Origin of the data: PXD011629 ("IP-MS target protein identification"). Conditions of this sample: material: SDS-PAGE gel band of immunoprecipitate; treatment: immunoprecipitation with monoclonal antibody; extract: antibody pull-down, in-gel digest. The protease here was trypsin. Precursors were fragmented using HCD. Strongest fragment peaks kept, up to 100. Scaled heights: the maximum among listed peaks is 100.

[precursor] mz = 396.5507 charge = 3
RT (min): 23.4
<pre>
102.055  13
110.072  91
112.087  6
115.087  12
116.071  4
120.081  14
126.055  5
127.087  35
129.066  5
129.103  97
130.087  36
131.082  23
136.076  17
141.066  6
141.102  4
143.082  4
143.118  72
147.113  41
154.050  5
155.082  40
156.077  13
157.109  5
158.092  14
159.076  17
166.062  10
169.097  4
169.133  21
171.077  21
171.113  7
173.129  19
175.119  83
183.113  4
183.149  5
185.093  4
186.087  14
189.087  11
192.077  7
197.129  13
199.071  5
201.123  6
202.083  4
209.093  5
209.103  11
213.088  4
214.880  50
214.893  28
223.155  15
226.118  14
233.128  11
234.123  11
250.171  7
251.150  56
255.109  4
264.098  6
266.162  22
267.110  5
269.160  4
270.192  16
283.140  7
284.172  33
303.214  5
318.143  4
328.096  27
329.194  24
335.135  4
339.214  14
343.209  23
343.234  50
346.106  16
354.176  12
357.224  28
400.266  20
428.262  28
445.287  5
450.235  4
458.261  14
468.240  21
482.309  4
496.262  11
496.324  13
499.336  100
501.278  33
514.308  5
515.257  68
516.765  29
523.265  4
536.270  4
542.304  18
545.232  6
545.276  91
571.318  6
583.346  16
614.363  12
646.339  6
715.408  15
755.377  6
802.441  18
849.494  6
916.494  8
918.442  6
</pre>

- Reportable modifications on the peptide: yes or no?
  No, there is none to report.

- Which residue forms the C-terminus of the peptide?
  Lysine, symbol K.

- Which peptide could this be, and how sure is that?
  RISANSTDPVK
Estimated probability: 0.99

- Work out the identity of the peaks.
  R-NH3 immonium 112.09, b2-NH3 2+ 127.09, y1-H2O 129.10, y1-NH3 130.09, y1 147.11, b2 270.19, b3-H2O 339.21, y3 343.23, b3 357.22, a4 400.27, b4 428.26, y4 458.26, a5 514.31, b5 542.30, y6 646.34

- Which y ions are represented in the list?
  y1, y3, y4 and y6.